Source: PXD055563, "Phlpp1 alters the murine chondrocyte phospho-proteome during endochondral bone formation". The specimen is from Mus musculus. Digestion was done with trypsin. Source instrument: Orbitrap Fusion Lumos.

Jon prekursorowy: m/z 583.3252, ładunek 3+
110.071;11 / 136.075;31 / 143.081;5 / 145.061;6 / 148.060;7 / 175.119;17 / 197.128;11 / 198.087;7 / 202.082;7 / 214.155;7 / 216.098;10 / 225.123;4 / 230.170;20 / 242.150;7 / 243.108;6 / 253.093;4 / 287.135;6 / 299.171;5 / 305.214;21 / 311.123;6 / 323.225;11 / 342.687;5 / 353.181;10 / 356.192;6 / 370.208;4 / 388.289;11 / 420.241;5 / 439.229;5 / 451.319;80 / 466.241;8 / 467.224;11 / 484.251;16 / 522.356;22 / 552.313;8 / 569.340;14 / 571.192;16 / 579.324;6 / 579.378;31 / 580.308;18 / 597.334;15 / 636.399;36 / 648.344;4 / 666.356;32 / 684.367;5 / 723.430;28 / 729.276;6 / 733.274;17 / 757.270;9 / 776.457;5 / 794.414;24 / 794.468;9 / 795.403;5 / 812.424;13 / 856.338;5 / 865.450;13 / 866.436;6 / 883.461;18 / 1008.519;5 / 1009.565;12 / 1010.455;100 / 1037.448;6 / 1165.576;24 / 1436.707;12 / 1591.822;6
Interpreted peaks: 451.319 = y1 +K(+304.21), 522.356 = y2 +A, 579.378 = y3 +G, 636.399 = y4 +G, 723.430 = y5 +S, 794.468 = y6 +A, 242.150 = b2 +QL, 370.208 = b3 +Q, 484.251 = b4 +N, 597.334 = b5 +I, 684.367 = b6 +S, 812.424 = b7 +Q, 883.461 = b8 +A, 776.457 = y6-H2O, 225.123 = b2-NH3, 353.181 = b3-NH3, 466.241 = b4-H2O, 467.224 = b4-NH3, 579.324 = b5-H2O, 580.308 = b5-NH3, 666.356 = b6-H2O, 794.414 = b7-H2O, 795.403 = b7-NH3, 865.450 = b8-H2O, 866.436 = b8-NH3, 214.155 = a2, 569.340 = a5, 143.081 = internal AA, 145.061 = internal SG, 198.087 = internal SQ-H2O, 202.082 = internal SGG, 216.098 = internal SQ, 243.108 = internal QN, 287.135 = internal SQA, 356.192 = internal LQN, 305.214 = cleaved tag
Shortlist: {"QLQNISQAAASGGAK(+304.21)": "almost certain, 99%"}
Elemental formula: C67[13C]7H127N21[15N]2O25
Theoretical neutral mass: 1746.9549 Da
Precursor error: -0.6 ppm
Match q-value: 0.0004